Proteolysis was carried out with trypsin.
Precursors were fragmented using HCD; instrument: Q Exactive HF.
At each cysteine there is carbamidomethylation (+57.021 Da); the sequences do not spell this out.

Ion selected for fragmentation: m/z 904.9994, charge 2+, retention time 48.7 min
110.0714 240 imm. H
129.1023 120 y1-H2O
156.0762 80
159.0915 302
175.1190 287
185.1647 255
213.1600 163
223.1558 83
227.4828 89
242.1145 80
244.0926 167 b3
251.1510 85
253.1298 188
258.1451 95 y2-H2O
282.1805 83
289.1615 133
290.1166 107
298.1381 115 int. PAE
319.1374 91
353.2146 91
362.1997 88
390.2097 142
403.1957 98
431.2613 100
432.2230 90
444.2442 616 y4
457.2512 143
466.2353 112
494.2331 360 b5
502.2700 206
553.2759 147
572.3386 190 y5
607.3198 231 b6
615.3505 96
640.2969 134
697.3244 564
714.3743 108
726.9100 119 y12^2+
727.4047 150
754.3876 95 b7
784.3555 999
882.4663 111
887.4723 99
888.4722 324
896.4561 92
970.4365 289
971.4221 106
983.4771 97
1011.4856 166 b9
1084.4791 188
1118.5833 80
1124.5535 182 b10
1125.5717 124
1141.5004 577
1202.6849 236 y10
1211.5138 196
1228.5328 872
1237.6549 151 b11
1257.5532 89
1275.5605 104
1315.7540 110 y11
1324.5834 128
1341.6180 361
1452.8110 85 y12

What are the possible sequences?
N(+0.98)GAIHIFQEIIKPAEK (95%)

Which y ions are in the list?
y4, y5, y10, y11 and y12.

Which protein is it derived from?
Periostin (POSTN, D1Z308), residues 482 to 497; number of other genes with the same peptide: 3.

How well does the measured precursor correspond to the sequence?
Since the calculated m/z is 904.9989, the error works out to +0.6 ppm.